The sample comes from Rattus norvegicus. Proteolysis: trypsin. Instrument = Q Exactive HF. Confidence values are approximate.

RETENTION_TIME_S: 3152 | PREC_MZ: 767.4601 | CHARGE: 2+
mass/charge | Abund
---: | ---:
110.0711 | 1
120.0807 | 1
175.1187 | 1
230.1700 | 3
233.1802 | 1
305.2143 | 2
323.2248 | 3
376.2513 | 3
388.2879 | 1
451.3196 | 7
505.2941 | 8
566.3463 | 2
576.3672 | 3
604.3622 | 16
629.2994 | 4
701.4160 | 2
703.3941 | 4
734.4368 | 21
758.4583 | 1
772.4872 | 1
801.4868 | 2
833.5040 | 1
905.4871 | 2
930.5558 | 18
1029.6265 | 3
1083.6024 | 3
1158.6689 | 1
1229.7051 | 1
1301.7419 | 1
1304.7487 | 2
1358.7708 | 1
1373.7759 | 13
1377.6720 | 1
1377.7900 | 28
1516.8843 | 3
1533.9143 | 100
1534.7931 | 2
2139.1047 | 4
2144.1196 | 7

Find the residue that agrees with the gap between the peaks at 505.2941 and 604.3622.
The gap comes to 99.0681. The residue that fits is valine (V), residue mass 99.0684.

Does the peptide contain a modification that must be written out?
Reportable modification: yes; a TMTpro tag on the N-terminus and a TMTpro tag on K9.

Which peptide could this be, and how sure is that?
* [+304.2071]-AEVPVPADK[+304.2071] (confidence 99%)

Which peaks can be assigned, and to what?
305.2143 → intact tag
376.2513 → b1
451.3196 → y1
505.2941 → b2
566.3463 → y2
576.3672 → a3
604.3622 → b3
701.4160 → b4
734.4368 → y4
758.4583 → precursor-H2O++
833.5040 → y5
930.5558 → y6
1029.6265 → y7
1083.6024 → b8
1158.6689 → y8
1533.9143 → precursor

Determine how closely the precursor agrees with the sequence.
Theory gives m/z 767.4602; the error is then -0.2 ppm.